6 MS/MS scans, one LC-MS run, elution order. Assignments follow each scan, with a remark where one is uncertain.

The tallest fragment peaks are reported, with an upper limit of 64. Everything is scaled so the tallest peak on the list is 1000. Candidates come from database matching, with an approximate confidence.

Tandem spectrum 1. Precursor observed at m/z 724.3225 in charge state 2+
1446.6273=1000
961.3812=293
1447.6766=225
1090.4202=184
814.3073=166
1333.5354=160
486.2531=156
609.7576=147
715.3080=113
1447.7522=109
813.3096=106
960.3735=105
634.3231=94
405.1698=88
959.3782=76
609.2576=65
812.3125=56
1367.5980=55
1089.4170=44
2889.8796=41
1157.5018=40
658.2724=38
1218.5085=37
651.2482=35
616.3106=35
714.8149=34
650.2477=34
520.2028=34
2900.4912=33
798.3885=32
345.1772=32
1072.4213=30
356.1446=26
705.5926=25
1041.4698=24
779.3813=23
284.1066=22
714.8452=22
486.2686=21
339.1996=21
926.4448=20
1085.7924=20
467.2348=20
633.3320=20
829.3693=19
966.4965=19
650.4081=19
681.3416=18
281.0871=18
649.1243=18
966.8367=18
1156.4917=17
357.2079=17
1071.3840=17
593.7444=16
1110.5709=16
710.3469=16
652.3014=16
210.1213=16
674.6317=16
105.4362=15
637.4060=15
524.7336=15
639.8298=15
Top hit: LDKEFYEDDDR isolated at M+3
Match probability: 0.65
Could also be: none
Peak identities:
961.3812	y7 iso2
814.3073	y6 iso2
486.2531	b4
813.3096	y6 iso1
960.3735	y7 iso1
405.1698	y3
959.3782	y7
812.3125	y6
520.2028	y4
339.1996	b3-H2O
633.3320	b5
357.2079	b3
1071.3840	y8-NH3

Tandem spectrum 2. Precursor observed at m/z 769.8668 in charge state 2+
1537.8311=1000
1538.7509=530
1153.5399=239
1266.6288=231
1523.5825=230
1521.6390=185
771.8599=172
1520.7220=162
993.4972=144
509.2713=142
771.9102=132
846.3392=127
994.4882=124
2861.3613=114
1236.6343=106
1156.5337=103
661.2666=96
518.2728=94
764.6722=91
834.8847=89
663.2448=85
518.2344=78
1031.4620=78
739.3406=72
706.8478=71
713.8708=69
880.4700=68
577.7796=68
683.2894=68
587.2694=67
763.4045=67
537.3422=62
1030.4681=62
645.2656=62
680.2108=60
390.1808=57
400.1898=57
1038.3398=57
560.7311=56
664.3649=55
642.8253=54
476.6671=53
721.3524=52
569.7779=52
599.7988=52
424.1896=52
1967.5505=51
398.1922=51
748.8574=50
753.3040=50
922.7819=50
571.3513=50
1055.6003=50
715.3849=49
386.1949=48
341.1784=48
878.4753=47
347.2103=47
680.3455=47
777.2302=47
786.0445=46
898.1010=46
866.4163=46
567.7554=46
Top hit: [Carbamidomethyl]-SQIC[Carbamidomethyl]DNAALYAQK
Match probability: 0.65
Could also be: none
Peak identities:
1153.5399	y10
1266.6288	y11
993.4972	y9
509.2713	y4
846.3392	b7
661.2666	b5
1030.4681	b9
878.4753	y8

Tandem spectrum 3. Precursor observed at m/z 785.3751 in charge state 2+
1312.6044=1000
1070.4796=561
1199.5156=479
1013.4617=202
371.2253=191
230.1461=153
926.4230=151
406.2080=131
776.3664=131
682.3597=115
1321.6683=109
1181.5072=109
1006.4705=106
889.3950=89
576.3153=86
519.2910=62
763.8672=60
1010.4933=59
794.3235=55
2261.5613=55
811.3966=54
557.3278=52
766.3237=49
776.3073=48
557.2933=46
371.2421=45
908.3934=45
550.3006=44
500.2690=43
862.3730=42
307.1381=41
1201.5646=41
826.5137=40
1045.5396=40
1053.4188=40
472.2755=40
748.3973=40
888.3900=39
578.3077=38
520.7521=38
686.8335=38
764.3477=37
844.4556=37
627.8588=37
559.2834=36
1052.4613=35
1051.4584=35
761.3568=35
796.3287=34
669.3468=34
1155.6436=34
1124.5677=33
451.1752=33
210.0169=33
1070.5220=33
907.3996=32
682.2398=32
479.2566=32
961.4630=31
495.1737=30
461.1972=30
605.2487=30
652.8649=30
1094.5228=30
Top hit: [Carbamidomethyl]-SILEGSDEYLVC[Carbamidomethyl]K
Match probability: 0.70
Could also be: none
Peak identities:
1312.6044	y11
1070.4796	y9
1199.5156	y10
1013.4617	y8
371.2253	b3
230.1461	a2
926.4230	y7
406.2080	y3
776.3664	parent-H2O 2+
682.3597	y5
1181.5072	y10-H2O
519.2910	y4
811.3966	y6
557.2933	b5
500.2690	b4
307.1381	y2
472.2755	a4
888.3900	b8
1052.4613	y9-H2O
1051.4584	b9

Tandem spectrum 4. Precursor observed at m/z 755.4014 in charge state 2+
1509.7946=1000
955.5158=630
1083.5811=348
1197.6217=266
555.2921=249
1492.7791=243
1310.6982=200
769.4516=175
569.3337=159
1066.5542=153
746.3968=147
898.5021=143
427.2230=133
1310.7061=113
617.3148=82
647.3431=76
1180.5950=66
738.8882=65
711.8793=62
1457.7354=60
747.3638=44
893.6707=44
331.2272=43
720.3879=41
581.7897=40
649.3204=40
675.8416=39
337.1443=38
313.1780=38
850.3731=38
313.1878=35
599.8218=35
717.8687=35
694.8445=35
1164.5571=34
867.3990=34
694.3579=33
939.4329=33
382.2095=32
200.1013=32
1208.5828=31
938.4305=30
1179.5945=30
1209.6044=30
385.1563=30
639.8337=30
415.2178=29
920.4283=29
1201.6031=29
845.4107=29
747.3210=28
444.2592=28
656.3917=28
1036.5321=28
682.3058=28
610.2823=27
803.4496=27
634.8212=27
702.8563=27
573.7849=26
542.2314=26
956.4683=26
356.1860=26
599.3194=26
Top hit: AQINQGESITHALK
Match probability: 0.99
Could also be: none
Peak identities:
1509.7946	parent
955.5158	y9
1083.5811	y10
1197.6217	y11
555.2921	b5
769.4516	y7
569.3337	y5
1066.5542	y10-NH3
746.3968	parent-H2O 2+
898.5021	y8
427.2230	b4
1310.7061	y12
647.3431	y12-NH3 2+
1180.5950	y11-NH3
313.1878	b3
599.8218	y11 2+ iso1
200.1013	b2
1179.5945	b11
599.3194	y11 2+

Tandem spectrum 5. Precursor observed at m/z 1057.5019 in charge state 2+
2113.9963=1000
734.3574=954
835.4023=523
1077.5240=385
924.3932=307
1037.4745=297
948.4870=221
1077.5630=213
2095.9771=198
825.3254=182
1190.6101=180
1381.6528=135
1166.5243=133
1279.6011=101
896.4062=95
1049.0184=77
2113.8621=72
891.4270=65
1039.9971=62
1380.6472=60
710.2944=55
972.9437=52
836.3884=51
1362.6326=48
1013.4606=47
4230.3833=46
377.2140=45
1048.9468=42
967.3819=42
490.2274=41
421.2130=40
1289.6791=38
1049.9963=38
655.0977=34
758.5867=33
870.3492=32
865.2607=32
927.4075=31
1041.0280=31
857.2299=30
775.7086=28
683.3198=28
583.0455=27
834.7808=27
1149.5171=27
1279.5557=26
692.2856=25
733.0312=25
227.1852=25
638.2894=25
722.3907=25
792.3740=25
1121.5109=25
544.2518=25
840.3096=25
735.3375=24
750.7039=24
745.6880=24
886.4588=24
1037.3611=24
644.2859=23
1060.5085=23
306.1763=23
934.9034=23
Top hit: GLYSSSDDVIELTPSNFNR
Match probability: 0.90
Could also be: none
Peak identities:
2113.9963	parent
734.3574	y6
835.4023	y7
1077.5240	y9
924.3932	b9
1037.4745	b10
948.4870	y8
825.3254	b8
1190.6101	y10
1166.5243	b11
1279.6011	b12
1380.6472	b13
710.2944	b7
1362.6326	b13-H2O
490.2274	b5-H2O
421.2130	b4
1289.6791	y11
692.2856	b7-H2O
1060.5085	y9-NH3
306.1763	a3

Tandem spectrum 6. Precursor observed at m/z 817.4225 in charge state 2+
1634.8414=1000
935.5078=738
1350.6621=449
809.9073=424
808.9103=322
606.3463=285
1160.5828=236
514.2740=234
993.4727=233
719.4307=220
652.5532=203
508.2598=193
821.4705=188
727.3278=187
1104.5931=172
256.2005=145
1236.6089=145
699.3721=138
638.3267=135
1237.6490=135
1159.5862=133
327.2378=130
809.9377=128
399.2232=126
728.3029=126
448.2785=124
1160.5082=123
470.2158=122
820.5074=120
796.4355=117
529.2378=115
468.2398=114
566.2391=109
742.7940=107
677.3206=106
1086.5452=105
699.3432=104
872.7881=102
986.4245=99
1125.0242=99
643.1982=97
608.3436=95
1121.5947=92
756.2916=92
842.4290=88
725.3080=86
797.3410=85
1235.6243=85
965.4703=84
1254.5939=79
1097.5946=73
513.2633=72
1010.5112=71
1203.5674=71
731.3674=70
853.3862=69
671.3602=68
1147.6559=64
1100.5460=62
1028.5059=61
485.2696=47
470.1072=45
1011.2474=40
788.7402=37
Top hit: [Carbamidomethyl]-LLDNWDTLASTLSK
Match probability: 0.70
Could also be: none
Peak identities:
935.5078	y9
1350.6621	y12
808.9103	parent-NH3 2+
606.3463	y6
719.4307	y7
256.2005	a2
399.2232	b3
448.2785	y4
529.2378	internal LDNW
699.3432	b5
1121.5947	y10
797.3410	b6-NH3
1235.6243	y11
513.2633	b4
1010.5112	b8-H2O
1028.5059	b8
485.2696	a4

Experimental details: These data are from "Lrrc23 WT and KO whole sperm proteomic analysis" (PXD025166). The sample is from Mus musculus. Sperm lysed in 6 M urea, methanol-chloroform precipitation, Rapigest, DTT reduction, iodoacetamide alkylation, in-solution trypsin digestion, C18 tip cleanup; nanoLC C18 18-min gradient on timsTOF Pro, positive mode. Experimental condition: material: sperm; genotype: wild type; extract: urea lysate, trypsin digest. Protease used: trypsin. Mass spectrometer: timsTOF Pro.